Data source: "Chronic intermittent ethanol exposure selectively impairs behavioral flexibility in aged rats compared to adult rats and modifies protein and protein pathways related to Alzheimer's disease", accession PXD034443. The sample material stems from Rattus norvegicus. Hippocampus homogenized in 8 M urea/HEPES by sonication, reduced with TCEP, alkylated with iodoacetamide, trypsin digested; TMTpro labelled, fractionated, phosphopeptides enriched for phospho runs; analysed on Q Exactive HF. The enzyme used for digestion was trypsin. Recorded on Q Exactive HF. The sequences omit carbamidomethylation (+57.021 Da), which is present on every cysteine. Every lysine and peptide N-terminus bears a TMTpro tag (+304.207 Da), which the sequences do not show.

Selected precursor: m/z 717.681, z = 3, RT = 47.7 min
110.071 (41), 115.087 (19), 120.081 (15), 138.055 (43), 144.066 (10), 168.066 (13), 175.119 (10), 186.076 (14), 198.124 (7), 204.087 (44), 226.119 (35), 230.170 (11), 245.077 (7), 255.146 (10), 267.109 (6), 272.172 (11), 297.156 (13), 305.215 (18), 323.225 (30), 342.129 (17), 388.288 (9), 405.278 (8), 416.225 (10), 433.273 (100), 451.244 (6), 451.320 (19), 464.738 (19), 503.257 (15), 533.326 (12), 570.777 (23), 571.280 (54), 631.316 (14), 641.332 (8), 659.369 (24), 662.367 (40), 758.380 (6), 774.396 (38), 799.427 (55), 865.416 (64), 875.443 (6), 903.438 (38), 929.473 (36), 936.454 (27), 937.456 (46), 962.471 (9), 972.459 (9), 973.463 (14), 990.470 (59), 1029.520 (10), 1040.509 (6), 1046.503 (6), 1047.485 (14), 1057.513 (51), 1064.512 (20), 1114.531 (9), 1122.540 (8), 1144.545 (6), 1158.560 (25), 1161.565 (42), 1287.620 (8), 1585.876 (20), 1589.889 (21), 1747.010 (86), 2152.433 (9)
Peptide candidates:
1. QPEDESPQAFSQSGSPR - almost certain
Modifications: only the fixed ones; Elemental formula: C84[13C]7H140N24[15N]2O34; Calculated mass: 2150.0201 Da; Explained intensity: 41%; Bonds covered: 13 of 16; Measured neutral mass: 2150.021 Da; Order not shown by the fragments: P2-E3, F10-S11, G14-S15
Annotation:
mz,ion
433.27,b_1
865.42,y_8
990.47,b_6
1161.57,y_11
903.44,b_5
774.40,b_4
936.45,y_9
659.37,b_3
1064.51,y_10
305.22,intact tag
342.13,int. PED
120.08,immonium F
503.26,y_5
1047.49,y_10-NH3
631.32,y_6
297.16,int. PQA
272.17,y_2
175.12,y_1
255.15,y_2-NH3
416.23,y_4
972.46,b_6-H2O
962.47,a_6
405.28,a_1
1046.50,y_10-H2O
1144.55,y_11-NH3
875.44,a_5